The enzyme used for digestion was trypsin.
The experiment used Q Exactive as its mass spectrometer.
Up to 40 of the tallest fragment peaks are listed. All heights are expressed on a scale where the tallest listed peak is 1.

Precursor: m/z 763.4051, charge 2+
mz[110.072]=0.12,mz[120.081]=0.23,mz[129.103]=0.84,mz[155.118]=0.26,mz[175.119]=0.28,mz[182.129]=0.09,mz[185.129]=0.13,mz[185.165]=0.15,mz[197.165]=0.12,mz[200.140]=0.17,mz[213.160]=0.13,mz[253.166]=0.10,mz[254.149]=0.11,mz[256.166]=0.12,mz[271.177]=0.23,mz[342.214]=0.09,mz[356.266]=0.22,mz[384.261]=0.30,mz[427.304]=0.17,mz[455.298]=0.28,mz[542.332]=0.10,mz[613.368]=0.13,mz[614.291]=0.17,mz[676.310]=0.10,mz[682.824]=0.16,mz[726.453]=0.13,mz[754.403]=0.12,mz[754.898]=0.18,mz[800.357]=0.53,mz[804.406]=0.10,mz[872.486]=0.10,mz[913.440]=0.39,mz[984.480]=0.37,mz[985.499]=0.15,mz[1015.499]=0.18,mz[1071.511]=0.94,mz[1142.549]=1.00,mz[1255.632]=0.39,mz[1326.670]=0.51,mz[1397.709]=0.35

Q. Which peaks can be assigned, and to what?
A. [(175.119, "y1 +R"), (614.291, "y4 +YFE"), (800.357, "y6 +GE"), (913.440, "y7 +L"), (984.480, "y8 +A"), (1071.511, "y9 +S"), (1142.549, "y10 +A"), (1255.632, "y11 +L"), (1326.670, "y12 +A"), (1397.709, "y13 +A"), (200.140, "b2 +KA"), (271.177, "b3 +A"), (384.261, "b4 +L"), (455.298, "b5 +A"), (542.332, "b6 +S"), (613.368, "b7 +A"), (726.453, "b8 +L"), (182.129, "b2-H2O"), (253.166, "b3-H2O"), (254.149, "b3-NH3"), (356.266, "a4"), (427.304, "a5"), (754.403, "prec-H2O²⁺"), (754.898, "prec-NH3²⁺"), (185.129, "int. AL"), (256.166, "int. AAL"), (120.081, "F immonium"), (985.499, "y8 isotope")]

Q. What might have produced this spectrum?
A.
1. KAALASALGEYFER: 99%

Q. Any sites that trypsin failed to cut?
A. 1 missed, following K1.

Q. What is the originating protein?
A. 30S ribosomal protein S12 methylthiotransferase accessory factor YcaO (GPY51_05545, A0A6L9JJS7), residues 66 to 79.